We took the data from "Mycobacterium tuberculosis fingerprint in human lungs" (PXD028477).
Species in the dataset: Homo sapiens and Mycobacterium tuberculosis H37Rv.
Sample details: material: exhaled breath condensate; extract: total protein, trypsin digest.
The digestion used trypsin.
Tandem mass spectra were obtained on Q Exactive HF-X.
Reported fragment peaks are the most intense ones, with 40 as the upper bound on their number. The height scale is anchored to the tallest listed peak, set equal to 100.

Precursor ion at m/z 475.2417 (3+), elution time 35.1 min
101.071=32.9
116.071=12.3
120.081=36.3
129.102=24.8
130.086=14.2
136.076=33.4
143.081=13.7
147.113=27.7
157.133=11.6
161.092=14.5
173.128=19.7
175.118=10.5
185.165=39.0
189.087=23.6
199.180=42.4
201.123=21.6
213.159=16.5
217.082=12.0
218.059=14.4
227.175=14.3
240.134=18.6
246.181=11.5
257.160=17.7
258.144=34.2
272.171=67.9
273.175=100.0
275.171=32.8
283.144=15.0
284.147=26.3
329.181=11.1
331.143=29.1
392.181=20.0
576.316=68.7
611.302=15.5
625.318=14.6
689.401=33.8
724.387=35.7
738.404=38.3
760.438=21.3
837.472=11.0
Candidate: STSESTAALGC(+57.02)LVK (confidence 90%)
Chemical formula: C58H102N16O23S; Monoisotopic mass: 1422.7024 Da; Precursor neutral mass: 1422.703 Da
Identified fragments: y1-18 = 129.102, y1-17 = 130.086, y1 = 147.113, a2 = 161.092, b2 = 189.087, y2 = 246.181, int. LGC(+57.02) = 331.143, y5 = 576.316, y6 = 689.401, y7 = 760.438